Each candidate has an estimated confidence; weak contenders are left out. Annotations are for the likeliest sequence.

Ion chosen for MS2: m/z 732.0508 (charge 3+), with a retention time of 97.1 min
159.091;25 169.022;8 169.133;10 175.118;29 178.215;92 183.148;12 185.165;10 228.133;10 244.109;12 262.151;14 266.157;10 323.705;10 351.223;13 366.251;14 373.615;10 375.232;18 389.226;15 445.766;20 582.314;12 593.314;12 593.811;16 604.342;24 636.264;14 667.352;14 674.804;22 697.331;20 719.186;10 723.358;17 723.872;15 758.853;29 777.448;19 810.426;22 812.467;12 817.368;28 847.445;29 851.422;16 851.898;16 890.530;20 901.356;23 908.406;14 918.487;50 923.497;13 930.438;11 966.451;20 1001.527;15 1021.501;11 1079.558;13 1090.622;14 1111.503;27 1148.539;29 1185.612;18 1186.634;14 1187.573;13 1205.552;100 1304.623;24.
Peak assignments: 175.118: y1, 262.151: y2, 375.232: y3, 604.342: y5, 847.445: y7, 918.487: y8, 1148.539: y10, 1205.552: y11, 1304.623: y12, 266.157: b2, 777.448: b7, 389.226: b7 2+, 890.530: b8, 445.766: b8 2+, 851.422: y16-NH3 2+, 1001.527: b19-H2O 2+, 244.109: internal-GW, 159.091: W immonium
Putative IDs: {"HKIPVMALVGN(deam)DAGWTQISR": "very likely, 95%"}
Formula: C97H156N28O28S | Monoisotopic mass: 2193.1365 Da | Error: -2.7 ppm | Explained intensity: 42% | Cleavages seen: 11 of 19 | Protein match: 2-hydroxyacyl-CoA lyase 2 (ILVBL, A1L0T0) | Position in protein: 537-556 | Organism: Homo sapiens

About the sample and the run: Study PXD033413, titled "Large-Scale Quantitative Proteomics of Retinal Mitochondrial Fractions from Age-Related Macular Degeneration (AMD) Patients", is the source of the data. Sample source (organism): Homo sapiens. The sample: material: retinal pigment epithelium, organelle-enriched fraction; clinical group: early AMD (Minnesota Grading System stage 2). The peptides come from proteins digested with trypsin. The mass spectrometer was Orbitrap Fusion Lumos.